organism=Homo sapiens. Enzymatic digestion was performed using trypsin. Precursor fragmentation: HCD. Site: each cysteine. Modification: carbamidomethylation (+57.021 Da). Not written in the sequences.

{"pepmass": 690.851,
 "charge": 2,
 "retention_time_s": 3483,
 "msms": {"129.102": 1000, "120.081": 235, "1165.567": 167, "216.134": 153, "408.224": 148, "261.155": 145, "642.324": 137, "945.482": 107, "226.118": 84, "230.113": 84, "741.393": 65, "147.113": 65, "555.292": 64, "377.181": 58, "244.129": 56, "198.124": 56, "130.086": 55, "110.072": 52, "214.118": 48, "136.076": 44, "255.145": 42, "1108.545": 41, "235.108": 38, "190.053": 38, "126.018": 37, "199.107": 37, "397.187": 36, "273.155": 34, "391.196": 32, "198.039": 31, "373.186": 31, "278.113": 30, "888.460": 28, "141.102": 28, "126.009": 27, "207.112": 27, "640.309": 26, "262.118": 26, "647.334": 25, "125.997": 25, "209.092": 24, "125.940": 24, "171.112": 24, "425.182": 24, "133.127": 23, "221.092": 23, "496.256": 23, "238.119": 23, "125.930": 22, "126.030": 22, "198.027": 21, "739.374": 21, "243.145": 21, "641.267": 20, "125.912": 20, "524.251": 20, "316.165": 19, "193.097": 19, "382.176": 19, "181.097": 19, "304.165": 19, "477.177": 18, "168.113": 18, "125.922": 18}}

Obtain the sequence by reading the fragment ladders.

Precursor neutral mass is 1379.687 Da (m/z 690.851, charge state 2+).

y ladder (C-terminus first), start = water + proton (19.018):
y1 147.113: +128.095 = K
y2 261.155: +114.042 = N
y3 408.224: +147.069 = F
y4 555.292: +147.068 = F
y5 642.324: +87.032 = S
y6 741.393: +99.069 = V
y7 888.460: +147.067 = F
y8 945.482: +57.022 = G
y9 1108.545: +163.063 = Y
y10 1165.567: +57.022 = G
From the final y ion to the whole peptide (MH+): 215.13 = a gap that may be K + S (this step gives no order)

The b series is read from the N-terminus and starts from a proton (1.007):
b2 216.134: +215.127 = a gap that may be K + S (this step gives no order)
b3 273.155: +57.021 = G
b(n) 640.309: +367.154 = residues left unassigned
b(n) 739.374: +99.065 = V

From these steps alone: {215.127}GYGFVSFFNK.

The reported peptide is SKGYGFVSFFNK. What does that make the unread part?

215.127: SK, 215.127 by calculation
Its calculated mass is 1379.687 Da, and the precursor gives 1379.687.

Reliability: 99%
Peak annotations: y1 (147.11) | y2 (261.16) | y3 (408.22) | y4 (555.29) | y5 (642.32) | y6 (741.39) | y7 (888.46) | y8 (945.48) | y9 (1108.55) | y10 (1165.57) | y11++ (647.33) | b2 (216.13) | b3 (273.16) | b6 (640.31) | b7 (739.37) | y1-H2O (129.10) | y1-NH3 (130.09) | y2-H2O (243.15) | y2-NH3 (244.13) | y3-NH3 (391.20) | b2-H2O (198.12) | b2-NH3 (199.11) | b3-H2O (255.15) | GY-CO internal (193.10) | SF-CO internal (207.11) | GY internal (221.09) | SF internal (235.11) | FN internal (262.12) | GYG internal (278.11) | GFV internal (304.17) | SFF internal (382.18) | GYGF internal (425.18) | imm(F) (120.08) | imm(Y) (136.08)